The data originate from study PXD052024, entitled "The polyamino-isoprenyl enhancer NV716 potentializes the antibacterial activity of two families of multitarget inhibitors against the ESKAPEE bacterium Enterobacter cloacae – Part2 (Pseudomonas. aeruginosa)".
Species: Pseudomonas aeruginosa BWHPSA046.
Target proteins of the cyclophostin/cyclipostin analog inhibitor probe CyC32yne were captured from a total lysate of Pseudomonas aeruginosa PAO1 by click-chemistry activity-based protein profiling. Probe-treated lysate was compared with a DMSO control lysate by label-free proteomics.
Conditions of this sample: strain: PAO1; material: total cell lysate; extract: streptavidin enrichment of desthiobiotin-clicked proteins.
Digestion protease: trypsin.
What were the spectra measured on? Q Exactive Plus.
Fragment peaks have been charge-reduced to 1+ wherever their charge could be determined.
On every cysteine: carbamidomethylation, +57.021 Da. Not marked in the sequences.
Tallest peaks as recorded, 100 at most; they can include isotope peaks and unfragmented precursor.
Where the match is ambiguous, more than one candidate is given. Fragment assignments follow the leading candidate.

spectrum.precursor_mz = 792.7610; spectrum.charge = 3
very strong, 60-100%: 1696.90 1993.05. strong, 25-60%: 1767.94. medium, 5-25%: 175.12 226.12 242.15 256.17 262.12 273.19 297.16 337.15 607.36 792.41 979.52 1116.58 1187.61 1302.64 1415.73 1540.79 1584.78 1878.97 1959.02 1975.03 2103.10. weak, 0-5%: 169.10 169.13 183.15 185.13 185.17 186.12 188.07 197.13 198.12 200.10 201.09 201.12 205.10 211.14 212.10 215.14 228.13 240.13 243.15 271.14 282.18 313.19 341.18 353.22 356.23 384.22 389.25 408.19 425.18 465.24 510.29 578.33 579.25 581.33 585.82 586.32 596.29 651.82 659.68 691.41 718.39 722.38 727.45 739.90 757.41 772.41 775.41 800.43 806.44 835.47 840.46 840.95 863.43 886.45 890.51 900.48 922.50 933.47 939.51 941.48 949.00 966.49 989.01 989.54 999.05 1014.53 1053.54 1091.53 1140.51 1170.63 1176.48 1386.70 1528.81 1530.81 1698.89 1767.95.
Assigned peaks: 175.12 y1 +R, 389.25 y3 +TL, 607.36 y5 +FA, 722.38 y6 +D, 835.47 y7 +L, 922.50 y8 +S, 979.52 y9 +G, 1116.58 y10 +H, 1187.61 y11 +A, 1302.64 y12 +D, 651.82 y12++, 1415.73 y13 +L, 1528.81 y14 +L, 800.43 y15++ +A, 1696.90 y16 +P, 1767.94 y17 +A, 1993.05 y19 +PQ, 256.17 b3 +AAL, 384.22 b4 +Q, 186.12 y3-H2O++, 1878.97 y18-NH3, 939.51 y18-H2O++, 1975.03 y19-H2O, 2103.10 y20-H2O, 356.23 a4, 169.10 int AP, 185.13 int AL, 197.13 int TL-H2O, 198.12 int QP-CO, 200.10 int QA, 201.12 int SL, 215.14 int TL, 226.12 int QP, 240.13 int APA, 242.15 int LQ, 282.18 int PAL, 297.16 int PQA, 313.19 int ALQ, 353.22 int APAL, 465.24 int PQAPA, 510.29 int PALLD, 578.33 int PQAPAL, 581.33 int PALLDA, 243.15 int LQ isotope
Assignment: AALQPQAPALLDAHGSLDFATLR (0.99)
Theoretical neutral mass: 2375.2597 Da
Error: +0.6 ppm
Cleavages seen: 17 of 22
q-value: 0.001
Protein match: AMB antimetabolite synthetase AmbE (ambE, Q9I1H3)
Species: Pseudomonas aeruginosa
Measured neutral mass: 2375.261 Da
Order not shown by the fragments: A1-L3, P5-Q6, F19-A20, T21-L22